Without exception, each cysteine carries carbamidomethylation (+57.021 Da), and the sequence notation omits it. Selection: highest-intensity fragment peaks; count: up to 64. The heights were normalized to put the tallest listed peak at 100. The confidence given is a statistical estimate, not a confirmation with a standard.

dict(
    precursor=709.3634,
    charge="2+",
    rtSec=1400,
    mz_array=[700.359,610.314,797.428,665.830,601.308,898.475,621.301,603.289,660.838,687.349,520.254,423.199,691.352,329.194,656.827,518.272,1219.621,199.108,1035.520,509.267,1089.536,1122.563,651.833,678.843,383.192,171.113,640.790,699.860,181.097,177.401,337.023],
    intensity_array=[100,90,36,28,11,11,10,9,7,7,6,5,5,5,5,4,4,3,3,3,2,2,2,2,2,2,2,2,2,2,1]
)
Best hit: PTPSHTPAGAATPGR, secure, 99%
Modified residues: none
Chemical formula: C60H96N20O20
Error: +0.9 ppm
Taxon: Homo sapiens
Neutral mass: 1416.712 Da
Stretches of unproven order: P7-T12, P13-R15
Explained peaks: {"a(2)+": 171.113, "b(2)-H2O+": 181.097, "b(2)+": 199.108, "y(3)+": 329.194, "b(4)+": 383.192, "internal TPSH": 423.199, "y(11)-H2O++": 509.267, "y(11)++": 518.272, "b(5)+": 520.254, "y(13)-H2O++": 601.308, "b(6)-H2O+": 603.289, "y(13)++": 610.314, "b(6)+": 621.301, "y(14)-H2O++": 651.833, "y(14)++": 660.838, "parent-H2O++": 700.359, "y(9)+": 797.428, "y(10)+": 898.475, "b(12)+": 1089.536, "y(12)+": 1122.563, "y(13)+": 1219.621}

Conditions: The sample material stems from Homo sapiens. Fragmentation used: HCD.